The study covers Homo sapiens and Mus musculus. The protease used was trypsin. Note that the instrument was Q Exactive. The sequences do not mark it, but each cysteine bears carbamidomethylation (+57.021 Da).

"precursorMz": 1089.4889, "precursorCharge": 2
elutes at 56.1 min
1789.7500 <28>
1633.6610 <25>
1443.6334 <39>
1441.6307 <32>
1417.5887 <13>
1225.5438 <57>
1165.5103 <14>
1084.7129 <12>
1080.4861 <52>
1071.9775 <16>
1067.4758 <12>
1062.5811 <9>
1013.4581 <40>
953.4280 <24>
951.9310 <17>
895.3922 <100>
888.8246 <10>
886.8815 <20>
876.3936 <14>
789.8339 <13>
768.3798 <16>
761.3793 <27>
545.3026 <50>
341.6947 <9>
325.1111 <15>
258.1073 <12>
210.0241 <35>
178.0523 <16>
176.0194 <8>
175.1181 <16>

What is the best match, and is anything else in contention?
TSSLPNHSEPDHDTDAGLER
Confidence: high

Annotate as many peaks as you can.
895.3922 -> y16++, 1225.5438 -> y11, 1080.4861 -> p-H2O++, 545.3026 -> y5, 1013.4581 -> y9, 1441.6307 -> y13, 1789.7500 -> y16, 761.3793 -> y7, 1633.6610 -> b15, 953.4280 -> b9, 886.8815 -> y16-NH3++, 951.9310 -> y17++, 175.1181 -> y1, 876.3936 -> y8, 1165.5103 -> b11, 1417.5887 -> b13, 789.8339 -> y14++, 258.1073 -> b3-H2O